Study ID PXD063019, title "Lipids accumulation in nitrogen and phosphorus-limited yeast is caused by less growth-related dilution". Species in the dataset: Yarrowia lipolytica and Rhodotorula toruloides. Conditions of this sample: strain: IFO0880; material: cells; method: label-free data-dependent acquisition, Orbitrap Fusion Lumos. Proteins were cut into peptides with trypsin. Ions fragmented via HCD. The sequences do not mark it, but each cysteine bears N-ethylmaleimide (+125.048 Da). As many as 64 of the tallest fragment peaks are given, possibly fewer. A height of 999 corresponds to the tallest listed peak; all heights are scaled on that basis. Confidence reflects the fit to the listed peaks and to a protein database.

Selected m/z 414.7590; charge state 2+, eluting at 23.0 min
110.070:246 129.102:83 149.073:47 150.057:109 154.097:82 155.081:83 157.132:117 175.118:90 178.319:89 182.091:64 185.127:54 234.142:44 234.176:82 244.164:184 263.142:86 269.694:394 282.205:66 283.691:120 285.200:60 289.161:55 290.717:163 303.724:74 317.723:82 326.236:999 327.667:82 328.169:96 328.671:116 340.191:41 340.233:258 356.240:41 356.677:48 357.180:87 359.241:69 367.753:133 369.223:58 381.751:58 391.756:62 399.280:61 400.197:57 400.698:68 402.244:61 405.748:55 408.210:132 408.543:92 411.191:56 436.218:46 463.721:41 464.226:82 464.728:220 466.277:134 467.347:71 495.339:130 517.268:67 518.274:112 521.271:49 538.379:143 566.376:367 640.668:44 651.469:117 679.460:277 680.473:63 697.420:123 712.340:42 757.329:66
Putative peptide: RKPLALM
Confidence in the match: 0.75
Annotated peaks: 150.057 y1, 263.142 y2, 283.691 b5(2+), 285.200 b2, 340.233 b6(2+), 467.347 a4, 495.339 b4, 538.379 a5, 566.376 b5, 651.469 a6, 679.460 b6